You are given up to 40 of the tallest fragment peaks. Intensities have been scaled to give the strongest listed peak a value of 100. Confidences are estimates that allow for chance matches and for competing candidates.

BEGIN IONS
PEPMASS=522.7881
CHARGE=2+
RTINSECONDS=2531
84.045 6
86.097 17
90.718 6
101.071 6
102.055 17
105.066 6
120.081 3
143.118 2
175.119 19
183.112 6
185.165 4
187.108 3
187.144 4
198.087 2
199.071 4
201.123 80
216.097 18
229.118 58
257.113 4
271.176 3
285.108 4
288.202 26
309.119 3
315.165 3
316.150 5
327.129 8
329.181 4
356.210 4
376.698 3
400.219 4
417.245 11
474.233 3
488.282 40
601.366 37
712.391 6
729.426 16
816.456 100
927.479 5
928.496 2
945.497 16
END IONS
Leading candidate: VESQLAEIR (high, 99%)
PTMs: none; Chemical formula: C44H77N13O16; Calculated monoisotopic mass: 1043.5611 Da; Precursor mass error: +0.5 ppm; Matched intensity: 87%; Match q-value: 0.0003; Precursor neutral mass: 1043.562 Da
Matched peaks: imm E-H2O (84.045); imm L/I (86.097); imm Q (101.071); imm E (102.055); y1 (175.119); int SQ-H2O (198.087); a2 (201.123); int SQ (216.097); b2 (229.118); y2-NH3 (271.176); y2 (288.202); b3 (316.150); int SQL (329.181); y6-H2O^2 (356.210); y3-NH3 (400.219); y3 (417.245); y4 (488.282); y5 (601.366); y6-NH3 (712.391); y6 (729.426); y7 (816.456); y8 (945.497)

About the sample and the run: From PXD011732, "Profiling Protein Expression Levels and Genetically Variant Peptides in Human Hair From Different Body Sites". Sampled organism(s): Homo sapiens. Protease used: trypsin. Setup: Q Exactive, HCD.